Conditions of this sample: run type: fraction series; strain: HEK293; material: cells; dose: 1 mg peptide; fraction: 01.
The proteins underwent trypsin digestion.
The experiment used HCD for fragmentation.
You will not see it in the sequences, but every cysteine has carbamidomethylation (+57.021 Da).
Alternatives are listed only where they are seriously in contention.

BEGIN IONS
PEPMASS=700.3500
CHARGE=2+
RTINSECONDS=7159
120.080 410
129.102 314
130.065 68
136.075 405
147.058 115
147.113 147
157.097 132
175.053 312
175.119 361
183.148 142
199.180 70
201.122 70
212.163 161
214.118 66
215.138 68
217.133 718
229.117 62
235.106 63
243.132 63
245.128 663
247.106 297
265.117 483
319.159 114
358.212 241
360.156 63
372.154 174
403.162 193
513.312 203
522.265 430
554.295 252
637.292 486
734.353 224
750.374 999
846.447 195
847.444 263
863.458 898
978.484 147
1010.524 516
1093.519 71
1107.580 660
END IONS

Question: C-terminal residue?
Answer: R = arginine.

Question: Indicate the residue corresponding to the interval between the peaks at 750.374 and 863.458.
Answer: A difference of 113.084 is observed; it matches leucine or isoleucine (L/I), residue mass 113.084.

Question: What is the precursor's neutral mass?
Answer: From (m/z − 1.00728) × 2 we get 1398.685 Da.

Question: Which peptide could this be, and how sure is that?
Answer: {"EYPFILDAFQ(deam)R": "90%"}

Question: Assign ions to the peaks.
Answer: immonium F 120.080 | immonium Y 136.075 | y1 175.119 | internal LD-CO 201.122 | internal PF-CO 217.133 | internal LD 229.117 | internal PF 245.128 | a2 265.117 | internal PFI 358.212 | b3-H2O 372.154 | y4 522.265 | y9 2+ 554.295 | y5 637.292 | y6 750.374 | y7 863.458 | y8 1010.524 | y9 1107.580